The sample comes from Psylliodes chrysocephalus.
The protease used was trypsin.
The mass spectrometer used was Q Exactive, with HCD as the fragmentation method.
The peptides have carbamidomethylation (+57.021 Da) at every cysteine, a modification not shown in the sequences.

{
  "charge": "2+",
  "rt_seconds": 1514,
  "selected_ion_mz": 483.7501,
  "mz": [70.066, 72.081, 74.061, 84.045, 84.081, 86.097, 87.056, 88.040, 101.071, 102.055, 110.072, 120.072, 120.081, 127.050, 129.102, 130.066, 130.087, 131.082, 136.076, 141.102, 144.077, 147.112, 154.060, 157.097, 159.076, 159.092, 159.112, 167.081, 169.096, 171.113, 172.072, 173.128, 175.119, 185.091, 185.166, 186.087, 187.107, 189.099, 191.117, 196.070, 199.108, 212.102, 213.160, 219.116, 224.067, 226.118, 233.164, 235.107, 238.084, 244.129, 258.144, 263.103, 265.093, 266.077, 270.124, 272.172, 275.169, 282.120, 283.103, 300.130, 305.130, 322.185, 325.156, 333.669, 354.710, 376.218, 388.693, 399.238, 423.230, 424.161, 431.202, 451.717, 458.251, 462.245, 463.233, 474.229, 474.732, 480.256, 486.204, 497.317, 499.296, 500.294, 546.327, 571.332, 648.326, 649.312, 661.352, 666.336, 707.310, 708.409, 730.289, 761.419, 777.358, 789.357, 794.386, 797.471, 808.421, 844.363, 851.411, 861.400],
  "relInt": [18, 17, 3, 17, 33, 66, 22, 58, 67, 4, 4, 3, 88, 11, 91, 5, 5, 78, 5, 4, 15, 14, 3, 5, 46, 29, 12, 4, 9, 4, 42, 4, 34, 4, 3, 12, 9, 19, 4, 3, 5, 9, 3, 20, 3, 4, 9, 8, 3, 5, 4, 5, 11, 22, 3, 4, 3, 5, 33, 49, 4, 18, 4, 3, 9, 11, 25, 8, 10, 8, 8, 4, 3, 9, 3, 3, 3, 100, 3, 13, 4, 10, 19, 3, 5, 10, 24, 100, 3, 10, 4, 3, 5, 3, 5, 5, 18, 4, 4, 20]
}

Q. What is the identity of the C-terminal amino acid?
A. K, lysine.

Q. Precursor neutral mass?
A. Mass (neutral) 965.486 Da, computed as (m/z − 1.00728) × 2.

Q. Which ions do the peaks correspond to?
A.
  147.112 y(1)+ +K
  275.169 y(2)+ +Q
  376.218 y(3)+ +T
  546.327 y(5)+ +GL
  661.352 y(6)+ +D
  808.421 y(7)+ +F
  159.076 b(2)+ +SA
  129.102 y(1)-H2O+
  130.087 y(1)-NH3+
  258.144 y(2)-NH3+
  131.082 a(2)+
  74.061 immonium T
  84.045 immonium Q-NH3
  84.081 immonium K-NH3
  86.097 immonium L/I
  88.040 immonium D
  101.071 immonium Q
  120.081 immonium F

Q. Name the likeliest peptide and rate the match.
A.
- SAFDGLTQK	very high, 99%

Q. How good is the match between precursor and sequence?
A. The calculated m/z comes out at 483.7482, for an error of +4.0 ppm.

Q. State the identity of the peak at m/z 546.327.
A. m/z 546.327 corresponds to y(5)+, i.e. the last 5 residues (GLTQK), charge 1+.

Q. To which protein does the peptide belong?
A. Dipeptidyl peptidase 3 (PSYICH_LOCUS7963, A0A9P0CVY9), residues 25 to 33.

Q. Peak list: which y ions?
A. y1, y2, y3, y5, y6 and y7.